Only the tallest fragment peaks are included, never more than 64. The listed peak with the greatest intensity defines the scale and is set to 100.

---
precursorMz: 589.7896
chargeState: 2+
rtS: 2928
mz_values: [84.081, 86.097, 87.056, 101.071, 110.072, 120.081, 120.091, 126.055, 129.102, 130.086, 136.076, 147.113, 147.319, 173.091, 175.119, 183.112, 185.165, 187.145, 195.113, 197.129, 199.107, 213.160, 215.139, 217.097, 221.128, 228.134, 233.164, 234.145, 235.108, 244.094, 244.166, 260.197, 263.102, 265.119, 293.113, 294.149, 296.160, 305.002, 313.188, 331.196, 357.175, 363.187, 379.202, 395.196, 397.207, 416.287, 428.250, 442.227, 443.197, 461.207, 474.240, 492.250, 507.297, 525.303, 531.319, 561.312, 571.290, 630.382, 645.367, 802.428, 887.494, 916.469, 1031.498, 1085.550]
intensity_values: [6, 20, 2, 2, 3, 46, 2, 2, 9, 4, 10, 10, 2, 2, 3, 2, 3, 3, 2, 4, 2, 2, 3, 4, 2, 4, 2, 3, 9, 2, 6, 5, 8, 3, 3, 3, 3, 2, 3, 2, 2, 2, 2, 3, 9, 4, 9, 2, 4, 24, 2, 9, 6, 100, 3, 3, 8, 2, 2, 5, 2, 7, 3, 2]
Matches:
1. FDNGDVDGVIK (secure)
Mods: none; Monoisotopic mass: 1177.5615 Da; Precursor mass error: +2.7 ppm; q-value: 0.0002; Precursor neutral mass: 1177.565 Da
Assignments: 84.081: immonium K-17 | 86.097: immonium L/I | 87.056: immonium N | 120.081: immonium F | 129.102: y1-18 | 130.086: y1-17 | 147.113: y1 | 235.108: a2 | 260.197: y2 | 263.102: b2 | 416.287: y4 | 630.382: y6 | 802.428: y8 | 916.469: y9 | 1031.498: y10

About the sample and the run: The protease used was trypsin. Peptides were fragmented with HCD and the spectra were recorded on Q Exactive HF-X.